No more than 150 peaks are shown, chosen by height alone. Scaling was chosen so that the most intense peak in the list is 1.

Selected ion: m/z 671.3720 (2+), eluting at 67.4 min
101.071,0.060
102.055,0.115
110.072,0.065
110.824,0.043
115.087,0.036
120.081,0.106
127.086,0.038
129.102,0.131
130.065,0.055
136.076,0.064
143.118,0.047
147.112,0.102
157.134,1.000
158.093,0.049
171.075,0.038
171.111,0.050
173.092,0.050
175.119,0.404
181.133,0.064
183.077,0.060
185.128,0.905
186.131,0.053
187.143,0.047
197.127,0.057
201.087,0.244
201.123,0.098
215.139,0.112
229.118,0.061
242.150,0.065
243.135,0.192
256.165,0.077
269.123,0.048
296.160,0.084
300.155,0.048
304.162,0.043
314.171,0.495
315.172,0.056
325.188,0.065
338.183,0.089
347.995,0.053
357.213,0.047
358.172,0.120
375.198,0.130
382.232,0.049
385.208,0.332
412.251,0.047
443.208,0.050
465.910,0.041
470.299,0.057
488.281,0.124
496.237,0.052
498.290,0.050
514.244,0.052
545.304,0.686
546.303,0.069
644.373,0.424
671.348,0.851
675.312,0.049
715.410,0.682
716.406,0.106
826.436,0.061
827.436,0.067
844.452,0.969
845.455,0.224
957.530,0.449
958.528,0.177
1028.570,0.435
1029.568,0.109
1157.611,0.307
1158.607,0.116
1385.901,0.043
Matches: {"ALEALEAVGLAER": "very strong"}
Molecular formula: C58H100N16O20; Calculated mass: 1340.7300 Da; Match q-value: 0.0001; Precursor neutral mass: 1340.729 Da; Stretches of unproven order: A1-L2
Fragment matches: 157.134 is a2, 844.452 is y8, 185.128 is b2, 545.304 is y5, 715.410 is y7, 314.171 is b3, 957.530 is y9, 1028.570 is y10, 644.373 is y6, 175.119 is y1, 385.208 is b4, 1157.611 is y11, 201.087 is internal EA, 845.455 is y8 isotope, 243.135 is internal LE, 958.528 is y9 isotope, 375.198 is y3, 488.281 is y4, 358.172 is y3-NH3, 1158.607 is y11 isotope, 102.055 is Imm-E, 215.139 is internal LE-CO, 1029.568 is y10 isotope, 296.160 is b3-H2O, 546.303 is y5 isotope, 242.150 is internal GLA, 826.436 is y8-H2O, 183.077 is internal EA-H2O, 470.299 is a5, 315.172 is b3 isotope, 186.131 is b2 isotope, 171.111 is internal AV, 173.092 is internal EA-CO, 498.290 is b5, 158.093 is y1-NH3, 300.155 is internal EAV, 357.213 is a4, 143.118 is internal AV-CO, 304.162 is y2

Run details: enzyme=trypsin. Acquired on Q Exactive with HCD.